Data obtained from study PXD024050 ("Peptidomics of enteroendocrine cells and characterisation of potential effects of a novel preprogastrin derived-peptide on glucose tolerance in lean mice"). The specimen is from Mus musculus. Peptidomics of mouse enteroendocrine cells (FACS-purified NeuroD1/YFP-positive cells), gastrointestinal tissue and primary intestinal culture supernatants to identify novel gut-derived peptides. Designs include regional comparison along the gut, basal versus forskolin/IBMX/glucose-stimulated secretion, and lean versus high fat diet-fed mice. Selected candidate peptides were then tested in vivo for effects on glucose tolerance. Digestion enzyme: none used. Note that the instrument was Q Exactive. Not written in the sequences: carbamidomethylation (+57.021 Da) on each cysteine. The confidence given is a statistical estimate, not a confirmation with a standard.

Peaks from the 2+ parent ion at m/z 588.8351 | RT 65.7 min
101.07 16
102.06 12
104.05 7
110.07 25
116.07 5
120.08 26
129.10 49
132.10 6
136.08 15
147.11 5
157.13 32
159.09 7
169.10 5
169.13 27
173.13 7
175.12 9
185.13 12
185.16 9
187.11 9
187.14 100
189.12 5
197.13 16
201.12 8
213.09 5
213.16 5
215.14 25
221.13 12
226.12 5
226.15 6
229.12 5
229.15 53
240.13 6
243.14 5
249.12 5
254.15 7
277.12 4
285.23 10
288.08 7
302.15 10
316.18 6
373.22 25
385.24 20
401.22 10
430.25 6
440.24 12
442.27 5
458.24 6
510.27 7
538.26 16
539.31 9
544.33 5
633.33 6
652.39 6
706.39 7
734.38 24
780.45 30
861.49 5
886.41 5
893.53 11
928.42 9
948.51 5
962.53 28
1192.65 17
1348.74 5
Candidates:
#1 TITAEVHPVPL (prob. 0.90)
Precursor error: +0.5 ppm | Explained intensity: 35% | Bond coverage: 4 of 10 | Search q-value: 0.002 | Precursor neutral mass: 1175.656 Da | Order not fixed by the main ion series: T1-I2, A4-V9
Peak annotations: y1 = 132.10, y2 = 229.15, y8 = 861.49, y9 = 962.53, b2 = 215.14, b3 = 316.18, b9 = 948.51, b2-H2O = 197.13, b7-H2O = 734.38, a2 = 187.14, imm(E) = 102.06, imm(H) = 110.07